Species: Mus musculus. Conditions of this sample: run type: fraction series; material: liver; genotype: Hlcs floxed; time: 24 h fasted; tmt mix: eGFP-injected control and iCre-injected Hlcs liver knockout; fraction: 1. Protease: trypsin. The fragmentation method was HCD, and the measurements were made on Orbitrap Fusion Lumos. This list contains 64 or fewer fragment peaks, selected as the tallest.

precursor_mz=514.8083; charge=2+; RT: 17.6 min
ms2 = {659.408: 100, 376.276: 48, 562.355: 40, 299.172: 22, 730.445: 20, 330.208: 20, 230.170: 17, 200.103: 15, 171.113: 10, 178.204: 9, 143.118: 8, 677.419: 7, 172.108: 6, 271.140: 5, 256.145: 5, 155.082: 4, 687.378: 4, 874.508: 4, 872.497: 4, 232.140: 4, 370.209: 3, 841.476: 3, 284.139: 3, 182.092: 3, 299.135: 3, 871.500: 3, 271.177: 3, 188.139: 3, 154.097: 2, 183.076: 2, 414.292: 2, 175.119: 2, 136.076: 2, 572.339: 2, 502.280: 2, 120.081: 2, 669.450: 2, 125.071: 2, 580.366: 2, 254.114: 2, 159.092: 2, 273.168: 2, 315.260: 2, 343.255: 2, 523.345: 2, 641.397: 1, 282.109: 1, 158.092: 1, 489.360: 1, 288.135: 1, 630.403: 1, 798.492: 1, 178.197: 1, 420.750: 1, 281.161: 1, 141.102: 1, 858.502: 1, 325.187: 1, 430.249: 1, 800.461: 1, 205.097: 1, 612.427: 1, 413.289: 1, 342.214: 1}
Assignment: VAQAPWK(tmt) (confident)
PTMs: a TMT 6/10/11-plex tag on K7
Theoretical neutral mass: 1027.6018 Da
Explained intensity: 73%
Bonds covered: 5 of 6
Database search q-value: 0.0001
Species: Mus musculus
Residues the ladder does not order: V1-A2
Identified fragments: y1 376.276 | y2 562.355 | y3 659.408 | y4 730.445 | y5 858.502 | b2 171.113 | b3 299.172 | b4 370.209 | y3-H2O 641.397 | y5-NH3 841.476 | b3-H2O 281.161 | a2 143.118 | a3 271.177 | a4 342.214 | internal AQ-CO 172.108 | internal AQ 200.103 | internal PW-CO 256.145 | internal AQA 271.140 | internal PW 284.139 | W immonium 159.092 | intact tag 230.170